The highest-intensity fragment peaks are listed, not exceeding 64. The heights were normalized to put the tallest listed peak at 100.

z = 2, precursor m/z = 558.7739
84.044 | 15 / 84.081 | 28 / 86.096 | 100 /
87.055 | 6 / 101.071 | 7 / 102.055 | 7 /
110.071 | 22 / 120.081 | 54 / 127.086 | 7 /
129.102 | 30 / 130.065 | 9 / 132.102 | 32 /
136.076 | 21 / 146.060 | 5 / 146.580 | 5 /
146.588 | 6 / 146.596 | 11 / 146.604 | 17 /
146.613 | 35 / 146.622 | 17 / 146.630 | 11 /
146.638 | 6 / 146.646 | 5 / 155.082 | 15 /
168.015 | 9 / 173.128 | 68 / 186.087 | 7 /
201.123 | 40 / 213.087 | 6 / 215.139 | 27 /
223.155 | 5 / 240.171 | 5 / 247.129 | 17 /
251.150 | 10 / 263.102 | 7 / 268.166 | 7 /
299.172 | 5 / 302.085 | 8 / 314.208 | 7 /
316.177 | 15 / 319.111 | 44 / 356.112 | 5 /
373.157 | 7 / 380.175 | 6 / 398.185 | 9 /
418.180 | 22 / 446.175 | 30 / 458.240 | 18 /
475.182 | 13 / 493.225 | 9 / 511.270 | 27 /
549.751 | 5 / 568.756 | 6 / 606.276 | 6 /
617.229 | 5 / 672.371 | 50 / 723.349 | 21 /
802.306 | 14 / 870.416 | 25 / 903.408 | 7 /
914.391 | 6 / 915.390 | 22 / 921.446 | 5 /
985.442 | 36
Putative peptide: HLM(ox)LPDFDL
Confidence in the match: secure, 99%
Precursor error: +1.0 ppm
Share of listed intensity explained: 36%
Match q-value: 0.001
Protein: X-ray repair cross-complementing protein 5 (XRCC5, P13010)
Observed mass: 1115.533 Da
Order taken from the database: H1-L2, P5-D6
Marked peaks:
m/z 86.10: imm(L/I)
m/z 120.08: imm(F)
m/z 985.44: b8
m/z 132.10: y1
m/z 511.27: b4
m/z 870.42: b7
m/z 110.07: imm(H)
m/z 723.35: b6
m/z 247.13: y2
m/z 475.18: PDFD internal
m/z 251.15: b2
m/z 493.23: b8^2+
m/z 398.19: b3
m/z 380.18: b3-18
m/z 606.28: y5
m/z 921.45: b8-64
m/z 223.16: a2

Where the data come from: This one is from Homo sapiens. Experimental condition: run type: fraction series; strain: SK-N-MC expressing HLA-A*02:01; material: cells; health: Ewing sarcoma; treatment: interferon gamma; dose: 100 IU/mL; time: 24 h; extract: HLA class I peptides (bb7.2 immunoprecipitation); fraction: 9. The analysis was done without digesting the sample with a protease. Instrument = Orbitrap Fusion; fragmentation = HCD.